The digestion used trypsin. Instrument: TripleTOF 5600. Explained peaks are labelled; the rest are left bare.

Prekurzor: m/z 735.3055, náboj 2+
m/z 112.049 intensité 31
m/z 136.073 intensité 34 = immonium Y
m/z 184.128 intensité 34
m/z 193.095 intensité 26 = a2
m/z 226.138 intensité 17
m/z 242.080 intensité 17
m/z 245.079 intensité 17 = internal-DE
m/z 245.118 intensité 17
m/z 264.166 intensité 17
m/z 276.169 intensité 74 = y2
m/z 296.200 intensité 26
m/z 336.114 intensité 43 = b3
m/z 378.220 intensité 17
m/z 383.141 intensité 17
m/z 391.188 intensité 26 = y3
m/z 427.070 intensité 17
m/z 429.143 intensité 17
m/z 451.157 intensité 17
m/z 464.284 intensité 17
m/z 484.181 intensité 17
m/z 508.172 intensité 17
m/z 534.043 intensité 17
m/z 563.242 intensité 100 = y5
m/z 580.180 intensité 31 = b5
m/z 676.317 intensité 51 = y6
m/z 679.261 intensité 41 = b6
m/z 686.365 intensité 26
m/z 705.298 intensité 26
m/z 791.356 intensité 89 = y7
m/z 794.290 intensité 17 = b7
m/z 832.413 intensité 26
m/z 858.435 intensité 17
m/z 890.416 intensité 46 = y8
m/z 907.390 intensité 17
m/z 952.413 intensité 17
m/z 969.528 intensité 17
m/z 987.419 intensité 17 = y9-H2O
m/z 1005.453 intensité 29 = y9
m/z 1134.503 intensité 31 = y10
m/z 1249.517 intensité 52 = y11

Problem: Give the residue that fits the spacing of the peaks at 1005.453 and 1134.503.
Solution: They sit 129.050 apart, and that matches glutamate (E) (residue mass 129.043).

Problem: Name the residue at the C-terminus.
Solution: R = arginine.

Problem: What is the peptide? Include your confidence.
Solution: GYDEDVDLGDDTR
Estimated probability: 0.99

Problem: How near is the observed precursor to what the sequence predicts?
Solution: Theory gives m/z 735.3050; the error is then +0.7 ppm.

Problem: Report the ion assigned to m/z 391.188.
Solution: At m/z 391.188: y3, corresponding to the last 3 residues (DTR), charge 1+.

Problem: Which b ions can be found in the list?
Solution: b3, b5, b6 and b7.